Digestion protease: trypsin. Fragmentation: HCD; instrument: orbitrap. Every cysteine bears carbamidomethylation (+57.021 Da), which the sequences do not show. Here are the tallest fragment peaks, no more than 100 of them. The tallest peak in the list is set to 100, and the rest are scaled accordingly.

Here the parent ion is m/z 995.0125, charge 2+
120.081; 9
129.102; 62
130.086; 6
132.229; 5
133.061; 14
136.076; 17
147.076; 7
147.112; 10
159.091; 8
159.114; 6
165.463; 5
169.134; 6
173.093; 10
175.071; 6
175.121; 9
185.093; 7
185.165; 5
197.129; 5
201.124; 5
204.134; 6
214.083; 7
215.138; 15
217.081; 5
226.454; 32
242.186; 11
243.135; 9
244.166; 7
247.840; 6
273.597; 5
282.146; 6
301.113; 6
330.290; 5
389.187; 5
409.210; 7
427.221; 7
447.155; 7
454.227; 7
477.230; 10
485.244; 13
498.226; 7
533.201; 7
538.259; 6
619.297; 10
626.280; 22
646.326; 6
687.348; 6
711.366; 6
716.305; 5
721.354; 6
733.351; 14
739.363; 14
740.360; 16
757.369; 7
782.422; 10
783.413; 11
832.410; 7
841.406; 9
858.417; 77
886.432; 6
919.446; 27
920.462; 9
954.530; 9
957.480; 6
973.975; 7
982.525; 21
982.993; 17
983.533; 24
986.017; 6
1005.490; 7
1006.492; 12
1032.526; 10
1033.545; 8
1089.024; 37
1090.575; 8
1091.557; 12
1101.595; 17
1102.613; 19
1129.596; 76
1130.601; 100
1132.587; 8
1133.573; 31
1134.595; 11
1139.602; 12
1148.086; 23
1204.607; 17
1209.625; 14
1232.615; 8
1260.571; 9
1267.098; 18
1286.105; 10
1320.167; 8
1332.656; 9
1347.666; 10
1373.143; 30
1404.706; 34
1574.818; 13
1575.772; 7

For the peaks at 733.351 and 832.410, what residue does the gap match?
Difference 99.059, in line with valine (V) (residue mass 99.068).

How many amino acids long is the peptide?
Length: 21 residues.

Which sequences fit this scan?
TALEGLGDVTLSVNAAGDTGK (prob. 99%)

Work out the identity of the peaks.
- 129.102: y1-H2O
- 130.086: y1-NH3
- 147.112: y1
- 173.093: b2
- 204.134: y2
- 454.227: b5-H2O
- 477.230: y5
- 619.297: y7
- 733.351: y8
- 739.363: b8-H2O
- 757.369: b8
- 832.410: y9
- 919.446: y10
- 957.480: b10
- 986.017: precursor-H2O++
- 1032.526: y11
- 1133.573: y12
- 1139.602: b12-H2O
- 1347.666: y14
- 1404.706: y15
- 1574.818: y17

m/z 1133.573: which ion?
The signal at m/z 1133.573 corresponds to y12, namely the last 12 residues (TLSVNAAGDTGK), charge 1+.

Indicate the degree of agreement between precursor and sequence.
The theoretical value, m/z 995.0104, yields a relative error of +2.1 ppm.

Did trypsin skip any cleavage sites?
There are none.

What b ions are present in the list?
b2, b8 and b10.